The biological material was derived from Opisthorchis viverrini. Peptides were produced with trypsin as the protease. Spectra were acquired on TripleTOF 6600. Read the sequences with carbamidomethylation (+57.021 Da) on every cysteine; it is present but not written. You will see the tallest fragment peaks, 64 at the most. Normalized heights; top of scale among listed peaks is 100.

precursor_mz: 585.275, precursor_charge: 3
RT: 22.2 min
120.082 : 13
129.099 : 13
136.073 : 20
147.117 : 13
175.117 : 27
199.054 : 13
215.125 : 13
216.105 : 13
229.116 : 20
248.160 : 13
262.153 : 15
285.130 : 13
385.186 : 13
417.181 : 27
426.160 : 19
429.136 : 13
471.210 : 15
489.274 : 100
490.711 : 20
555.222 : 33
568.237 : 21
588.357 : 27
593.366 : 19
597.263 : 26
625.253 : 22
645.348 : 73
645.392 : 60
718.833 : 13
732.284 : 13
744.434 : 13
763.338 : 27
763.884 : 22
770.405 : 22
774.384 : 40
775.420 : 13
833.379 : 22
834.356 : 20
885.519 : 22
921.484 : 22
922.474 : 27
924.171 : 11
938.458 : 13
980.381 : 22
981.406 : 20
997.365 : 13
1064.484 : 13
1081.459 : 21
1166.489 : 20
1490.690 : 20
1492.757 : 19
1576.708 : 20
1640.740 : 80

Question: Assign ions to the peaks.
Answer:
mz,ion
175.117,y1
262.153,y2
489.274,y4
588.357,y5
921.484,y8
1640.740,y14
229.116,b2
417.181,b7²⁺
490.711,b8²⁺
555.222,b9²⁺
1166.489,b10
120.082,Imm-F

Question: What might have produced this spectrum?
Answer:
1. LDGRDEM[+15.9949]FEGVNLSR | confident

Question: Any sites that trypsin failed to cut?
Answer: 1 in total, after R4.

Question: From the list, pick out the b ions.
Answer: b2, b7, b8, b9 and b10.

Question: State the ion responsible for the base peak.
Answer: What appears at m/z 489.274 is y4, namely the last 4 residues (NLSR), charge 1+.

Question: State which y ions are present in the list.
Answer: y1, y2, y4, y5, y8 and y14.